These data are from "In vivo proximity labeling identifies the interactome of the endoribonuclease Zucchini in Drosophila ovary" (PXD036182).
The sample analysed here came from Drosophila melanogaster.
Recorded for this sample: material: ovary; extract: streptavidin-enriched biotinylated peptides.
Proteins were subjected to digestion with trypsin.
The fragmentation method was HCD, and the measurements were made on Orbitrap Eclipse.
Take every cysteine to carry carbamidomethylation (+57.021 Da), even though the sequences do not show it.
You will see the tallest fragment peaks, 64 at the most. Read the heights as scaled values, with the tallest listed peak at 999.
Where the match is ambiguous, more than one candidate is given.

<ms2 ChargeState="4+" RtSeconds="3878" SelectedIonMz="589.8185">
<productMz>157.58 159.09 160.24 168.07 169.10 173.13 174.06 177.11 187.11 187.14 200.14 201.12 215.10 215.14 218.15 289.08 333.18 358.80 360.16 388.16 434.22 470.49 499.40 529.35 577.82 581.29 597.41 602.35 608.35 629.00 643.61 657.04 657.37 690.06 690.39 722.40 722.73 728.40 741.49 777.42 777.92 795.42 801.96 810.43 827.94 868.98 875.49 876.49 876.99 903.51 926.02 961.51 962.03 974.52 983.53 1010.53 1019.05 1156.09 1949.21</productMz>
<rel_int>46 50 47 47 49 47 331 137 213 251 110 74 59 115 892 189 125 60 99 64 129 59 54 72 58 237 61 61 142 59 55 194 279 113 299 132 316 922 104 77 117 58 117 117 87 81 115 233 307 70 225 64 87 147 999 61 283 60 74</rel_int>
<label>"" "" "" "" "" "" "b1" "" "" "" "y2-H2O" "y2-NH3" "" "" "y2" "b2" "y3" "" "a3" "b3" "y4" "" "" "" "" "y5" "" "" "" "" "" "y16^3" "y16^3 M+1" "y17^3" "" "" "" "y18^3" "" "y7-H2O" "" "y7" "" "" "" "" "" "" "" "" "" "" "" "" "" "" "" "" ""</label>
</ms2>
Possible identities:
#1 (ac)-MDVFLMIRRQKTTIFTDAK	0.90
Formula: C105H174N28O29S2 | Calculated mass: 2355.2443 Da | Share of listed intensity explained: 40% | Bonds covered: 8 of 18 | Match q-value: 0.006 | Protein match: Elongin-B (EloB, O44226) | Observed mass: 2355.245 Da | Residues whose order the peaks leave open: F4-T12, T13-I14, A18-K19